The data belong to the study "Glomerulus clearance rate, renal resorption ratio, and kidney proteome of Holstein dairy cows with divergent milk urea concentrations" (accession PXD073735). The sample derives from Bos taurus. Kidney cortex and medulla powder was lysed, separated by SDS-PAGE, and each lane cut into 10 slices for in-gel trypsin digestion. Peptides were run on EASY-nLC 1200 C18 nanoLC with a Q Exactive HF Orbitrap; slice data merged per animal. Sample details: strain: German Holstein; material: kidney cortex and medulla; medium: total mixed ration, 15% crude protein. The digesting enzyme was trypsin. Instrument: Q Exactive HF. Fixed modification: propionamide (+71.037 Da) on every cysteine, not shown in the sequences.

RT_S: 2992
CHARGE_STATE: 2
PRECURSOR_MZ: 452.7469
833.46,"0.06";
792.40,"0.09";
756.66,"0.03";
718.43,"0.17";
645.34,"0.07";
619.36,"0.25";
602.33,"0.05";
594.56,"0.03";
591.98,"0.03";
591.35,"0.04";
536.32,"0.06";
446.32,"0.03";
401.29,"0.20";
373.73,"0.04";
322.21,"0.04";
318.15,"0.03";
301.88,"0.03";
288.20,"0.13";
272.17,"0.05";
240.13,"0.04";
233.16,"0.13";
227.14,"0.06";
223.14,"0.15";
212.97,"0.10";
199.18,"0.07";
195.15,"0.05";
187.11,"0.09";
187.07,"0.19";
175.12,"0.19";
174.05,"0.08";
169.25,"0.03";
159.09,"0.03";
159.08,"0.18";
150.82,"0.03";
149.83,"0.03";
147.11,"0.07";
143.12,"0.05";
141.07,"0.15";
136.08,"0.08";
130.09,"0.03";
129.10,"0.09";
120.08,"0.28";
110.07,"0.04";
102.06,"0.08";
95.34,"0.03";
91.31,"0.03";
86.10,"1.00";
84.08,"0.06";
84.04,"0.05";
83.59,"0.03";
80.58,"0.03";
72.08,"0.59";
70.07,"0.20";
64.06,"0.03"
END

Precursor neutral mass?
The value is 903.479 Da, the product of (m/z − 1.00728) and 2.

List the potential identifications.
ADVW(diox)LIR (prob. 0.90)

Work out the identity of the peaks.
y1 = 175.12, y2 = 288.20, y3 = 401.29, y4 = 619.36, y5 = 718.43, y6 = 833.46, b2 = 187.07, y4-NH3 = 602.33, a2 = 159.08, internal VW(diox) = 318.15, Imm-V = 72.08, Imm-L/I = 86.10, Imm-W = 159.09

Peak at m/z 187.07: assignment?
The ion at m/z 187.07 is b2, corresponding to the first 2 residues (AD), charge 1+.